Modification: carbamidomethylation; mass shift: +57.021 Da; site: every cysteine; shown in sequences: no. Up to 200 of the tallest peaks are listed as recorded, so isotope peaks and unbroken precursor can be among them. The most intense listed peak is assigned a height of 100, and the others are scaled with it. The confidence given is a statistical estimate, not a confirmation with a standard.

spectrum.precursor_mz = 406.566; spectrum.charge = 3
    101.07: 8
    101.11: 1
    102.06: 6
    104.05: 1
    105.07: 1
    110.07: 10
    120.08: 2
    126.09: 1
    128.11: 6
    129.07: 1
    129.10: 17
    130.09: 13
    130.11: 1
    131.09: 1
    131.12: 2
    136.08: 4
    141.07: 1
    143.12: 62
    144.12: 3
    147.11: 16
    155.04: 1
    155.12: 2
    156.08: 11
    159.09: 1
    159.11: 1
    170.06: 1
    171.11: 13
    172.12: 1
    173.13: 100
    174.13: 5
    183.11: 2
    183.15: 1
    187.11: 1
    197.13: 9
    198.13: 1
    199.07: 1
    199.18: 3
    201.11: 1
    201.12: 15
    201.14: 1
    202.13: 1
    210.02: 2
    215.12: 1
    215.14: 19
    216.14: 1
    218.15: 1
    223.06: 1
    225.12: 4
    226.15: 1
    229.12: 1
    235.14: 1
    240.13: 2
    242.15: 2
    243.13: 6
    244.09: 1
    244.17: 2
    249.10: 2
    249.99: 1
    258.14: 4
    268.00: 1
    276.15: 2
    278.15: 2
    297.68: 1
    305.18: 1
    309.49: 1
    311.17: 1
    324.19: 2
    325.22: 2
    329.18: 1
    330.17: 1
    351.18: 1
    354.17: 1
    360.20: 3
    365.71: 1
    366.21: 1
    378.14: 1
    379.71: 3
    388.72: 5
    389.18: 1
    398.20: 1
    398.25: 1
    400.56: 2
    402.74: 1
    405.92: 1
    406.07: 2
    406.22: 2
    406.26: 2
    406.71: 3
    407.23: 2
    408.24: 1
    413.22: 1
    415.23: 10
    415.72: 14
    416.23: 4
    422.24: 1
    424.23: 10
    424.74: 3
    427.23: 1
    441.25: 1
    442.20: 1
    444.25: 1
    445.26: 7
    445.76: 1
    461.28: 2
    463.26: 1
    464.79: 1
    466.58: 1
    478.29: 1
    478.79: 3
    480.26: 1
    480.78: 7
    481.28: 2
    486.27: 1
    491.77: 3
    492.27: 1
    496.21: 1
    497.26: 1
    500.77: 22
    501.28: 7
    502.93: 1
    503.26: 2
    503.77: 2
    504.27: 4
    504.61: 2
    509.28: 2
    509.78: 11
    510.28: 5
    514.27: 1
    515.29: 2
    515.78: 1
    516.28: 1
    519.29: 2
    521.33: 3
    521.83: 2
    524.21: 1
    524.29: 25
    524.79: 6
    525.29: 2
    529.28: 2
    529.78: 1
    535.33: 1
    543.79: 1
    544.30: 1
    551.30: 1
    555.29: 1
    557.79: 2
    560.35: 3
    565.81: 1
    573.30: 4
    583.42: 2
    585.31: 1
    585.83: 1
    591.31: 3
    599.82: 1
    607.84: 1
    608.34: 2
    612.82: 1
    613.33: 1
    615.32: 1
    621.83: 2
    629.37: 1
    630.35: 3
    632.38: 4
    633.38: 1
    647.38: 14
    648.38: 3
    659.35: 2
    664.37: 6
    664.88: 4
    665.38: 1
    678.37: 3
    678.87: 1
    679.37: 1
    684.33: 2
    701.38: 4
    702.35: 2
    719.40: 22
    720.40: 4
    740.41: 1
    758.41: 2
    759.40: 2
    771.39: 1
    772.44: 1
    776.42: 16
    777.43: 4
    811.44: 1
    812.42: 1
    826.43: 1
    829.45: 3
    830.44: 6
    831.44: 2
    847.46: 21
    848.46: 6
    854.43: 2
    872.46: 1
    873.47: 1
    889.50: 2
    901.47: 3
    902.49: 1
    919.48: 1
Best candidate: GLSLQSSRIEK
ID confidence: high
Mods: none; Monoisotopic mass: 1216.6776 Da; Backbone bonds with an ion: 8 of 10; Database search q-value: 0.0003; Neutral mass: 1216.676 Da
Ions assigned: a2 = 143.12; y9++ = 524.29; y6 = 719.40; y7 = 847.46; y1-H2O = 129.10; y1 = 147.11; y7-NH3++ = 415.72; b2 = 171.11; y1-NH3 = 130.09; y7++ = 424.23; b8++ = 415.23; immonium Q = 101.07; y8++ = 480.78; y9++ iso1 = 524.79; y7-NH3 = 830.44; y7 iso1 = 848.46; immonium E = 102.06; y6 iso1 = 720.40; y7-NH3++ iso1 = 416.23; y5 = 632.38; b3 = 258.14; y7++ iso1 = 424.74; a2 iso1 = 144.12; y6++ = 360.20; b8 = 829.45; b3-H2O = 240.13; y9-H2O++ = 515.29; y9++ iso2 = 525.29; y8++ iso1 = 481.28; prec-H2O+++ = 400.56; y2 = 276.15; y7-NH3 iso1 = 831.44; y9-NH3++ = 515.78; b9-NH3++ = 463.26; internal SLQ = 329.18; immonium K = 101.11; y5 iso1 = 633.38; internal SRIE = 486.27; y1-H2O iso1 = 130.11; b8-NH3 = 812.42; internal SSRI = 444.25; y9-NH3++ iso1 = 516.28; b8-H2O = 811.44; y1-NH3 iso1 = 131.09; internal SLQ-H2O = 311.17; b2 iso1 = 172.12
Looks chimeric with: SIELESVRGTK, 3+, precursor 406.89. Ions: b2 = 201.12; y3 = 305.18; b3 = 330.17; y4 = 461.28; y5 = 560.35; y6 = 647.38; y7 = 776.42; y8 = 889.50

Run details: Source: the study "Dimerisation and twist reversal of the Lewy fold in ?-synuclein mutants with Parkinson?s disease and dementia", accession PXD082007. Origin (species): Homo sapiens. Sample conditions: material: brain; extract: sarkosyl-insoluble fraction; clinical group: Parkinson's disease; method: label-free LC-MS/MS, Q Exactive Plus. Cleaved with trypsin. The fragments were produced by HCD.